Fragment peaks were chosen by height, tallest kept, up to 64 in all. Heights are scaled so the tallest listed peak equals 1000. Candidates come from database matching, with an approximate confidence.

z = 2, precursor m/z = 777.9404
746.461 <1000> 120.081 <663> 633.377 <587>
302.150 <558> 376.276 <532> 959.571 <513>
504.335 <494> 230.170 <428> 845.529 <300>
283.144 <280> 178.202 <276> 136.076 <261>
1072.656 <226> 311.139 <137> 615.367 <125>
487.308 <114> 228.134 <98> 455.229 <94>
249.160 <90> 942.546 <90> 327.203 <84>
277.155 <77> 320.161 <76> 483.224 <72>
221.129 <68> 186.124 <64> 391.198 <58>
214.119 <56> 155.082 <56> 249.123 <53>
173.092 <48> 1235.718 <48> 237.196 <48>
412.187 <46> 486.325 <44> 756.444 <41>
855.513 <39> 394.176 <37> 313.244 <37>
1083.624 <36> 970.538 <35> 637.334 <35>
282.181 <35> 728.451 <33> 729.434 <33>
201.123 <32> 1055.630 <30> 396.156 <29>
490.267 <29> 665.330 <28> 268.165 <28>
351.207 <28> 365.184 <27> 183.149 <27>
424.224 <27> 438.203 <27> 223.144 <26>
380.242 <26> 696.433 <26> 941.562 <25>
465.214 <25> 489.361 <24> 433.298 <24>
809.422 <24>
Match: ATFYLNVLEQK[+229.1629]
Est. probability: 0.99
Next best: none
Mods: a TMT 6/10/11-plex tag on K11
Elemental formula: C70[13C]4H116N15[15N]O20
Theoretical neutral mass: 1553.8656 Da
Mass error: +0.4 ppm
Backbone bonds with an ion: 9 of 10
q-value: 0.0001
Order not fixed by the main ion series: A1-T2
Annotation:
746.461 <1000> [y4] 120.081 <663> [immonium F] 633.377 <587> [y3]
302.150 <558> [b3-H2O] 376.276 <532> [y1] 959.571 <513> [y6]
504.335 <494> [y2] 230.170 <428> [intact tag] 845.529 <300> [y5]
283.144 <280> [internal-FY-CO] 178.202 <276> [unknown] 136.076 <261> [immonium Y]
1072.656 <226> [y7] 311.139 <137> [internal-FY] 615.367 <125> [y3-H2O]
487.308 <114> [y2-NH3] 228.134 <98> [internal-LN] 455.229 <94> [a4]
249.160 <90> [internal-YL-CO] 942.546 <90> [y6-NH3] 327.203 <84> [internal-LNV]
277.155 <77> [internal-YL] 320.161 <76> [b3] 483.224 <72> [b4]
221.129 <68> [internal-TF-CO] 186.124 <64> [internal-NV-CO] 391.198 <58> [internal-YLN]
214.119 <56> [internal-NV] 155.082 <56> [b2-H2O] 249.123 <53> [internal-TF]
173.092 <48> [b2] 1235.718 <48> [y8] 237.196 <48> [unknown]
412.187 <46> [internal-TFY] 486.325 <44> [y2-H2O] 756.444 <41> [unknown]
855.513 <39> [unknown] 394.176 <37> [internal-TFY-H2O] 313.244 <37> [unknown]
1083.624 <36> [unknown] 970.538 <35> [unknown] 637.334 <35> [unknown]
282.181 <35> [unknown] 728.451 <33> [y4-H2O] 729.434 <33> [y4-NH3]
201.123 <32> [unknown] 1055.630 <30> [y7-NH3] 396.156 <29> [unknown]
490.267 <29> [internal-YLNV] 665.330 <28> [unknown] 268.165 <28> [unknown]
351.207 <28> [unknown] 365.184 <27> [unknown] 183.149 <27> [unknown]
424.224 <27> [internal-FYL] 438.203 <27> [unknown] 223.144 <26> [unknown]
380.242 <26> [unknown] 696.433 <26> [unknown] 941.562 <25> [y6-H2O]
465.214 <25> [b4-H2O] 489.361 <24> [unknown] 433.298 <24> [unknown]
809.422 <24> [b7]

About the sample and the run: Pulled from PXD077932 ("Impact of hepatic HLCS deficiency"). This one is from Mus musculus. Sample conditions: run type: fraction series; material: liver; genotype: Hlcs floxed; time: 24 h fasted; tmt mix: eGFP-injected control and iCre-injected Hlcs liver knockout; fraction: 5. Proteins were cut into peptides with trypsin. Measured on Orbitrap Fusion Lumos (HCD).